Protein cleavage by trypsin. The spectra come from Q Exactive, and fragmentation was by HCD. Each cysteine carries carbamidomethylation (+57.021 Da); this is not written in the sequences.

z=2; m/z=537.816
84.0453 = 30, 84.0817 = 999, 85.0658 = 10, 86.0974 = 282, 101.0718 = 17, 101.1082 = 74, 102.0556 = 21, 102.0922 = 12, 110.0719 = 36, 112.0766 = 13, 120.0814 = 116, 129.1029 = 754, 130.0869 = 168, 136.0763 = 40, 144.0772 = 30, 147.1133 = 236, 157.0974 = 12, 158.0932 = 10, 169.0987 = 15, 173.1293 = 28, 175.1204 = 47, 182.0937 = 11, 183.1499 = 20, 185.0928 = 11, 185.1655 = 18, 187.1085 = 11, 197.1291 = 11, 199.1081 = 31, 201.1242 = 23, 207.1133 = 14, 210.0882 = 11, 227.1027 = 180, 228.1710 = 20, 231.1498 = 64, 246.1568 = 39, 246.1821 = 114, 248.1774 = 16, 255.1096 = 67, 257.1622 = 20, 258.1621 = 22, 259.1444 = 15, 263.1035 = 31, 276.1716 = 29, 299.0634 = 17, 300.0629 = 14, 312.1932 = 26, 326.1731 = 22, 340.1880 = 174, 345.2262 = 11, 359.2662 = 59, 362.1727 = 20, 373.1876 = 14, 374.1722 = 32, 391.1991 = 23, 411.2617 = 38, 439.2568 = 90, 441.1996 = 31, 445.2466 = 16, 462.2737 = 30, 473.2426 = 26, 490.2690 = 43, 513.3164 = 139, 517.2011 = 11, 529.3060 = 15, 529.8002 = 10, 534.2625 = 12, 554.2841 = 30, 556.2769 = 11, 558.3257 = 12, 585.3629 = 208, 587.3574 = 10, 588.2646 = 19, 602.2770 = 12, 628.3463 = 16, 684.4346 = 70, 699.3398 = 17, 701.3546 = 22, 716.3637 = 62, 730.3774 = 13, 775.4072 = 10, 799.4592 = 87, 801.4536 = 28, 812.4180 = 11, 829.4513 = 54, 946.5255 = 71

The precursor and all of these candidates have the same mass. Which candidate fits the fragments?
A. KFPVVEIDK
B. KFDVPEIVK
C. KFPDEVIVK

KFDVPEIVK, labeled B.

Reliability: 99%
Fragment assignments: 84.0453 is imm(E-H2O); 84.0817 is imm(K-NH3); 86.0974 is imm(L/I); 101.1082 is a1; 102.0556 is imm(E); 120.0814 is imm(F); 129.1029 is y1-H2O; 130.0869 is y1-NH3; 147.1133 is y1; 228.1710 is y2-H2O; 246.1821 is y2; 248.1774 is a2; 258.1621 is b2-H2O; 259.1444 is b2-NH3; 276.1716 is b2; 326.1731 is internal VPE; 340.1880 is internal PEI; 359.2662 is y3; 362.1727 is internal FDV; 373.1876 is b3-H2O; 374.1722 is b3-NH3; 391.1991 is b3; 439.2568 is internal VPEI; 441.1996 is internal DVPE; 462.2737 is a4; 473.2426 is b4-NH3; 490.2690 is b4; 529.3060 is precursor-NH3²⁺; 585.3629 is y5; 684.4346 is y6; 699.3398 is b6-NH3; 716.3637 is b6; 799.4592 is y7; 801.4536 is a7; 812.4180 is b7-NH3; 829.4513 is b7; 946.5255 is y8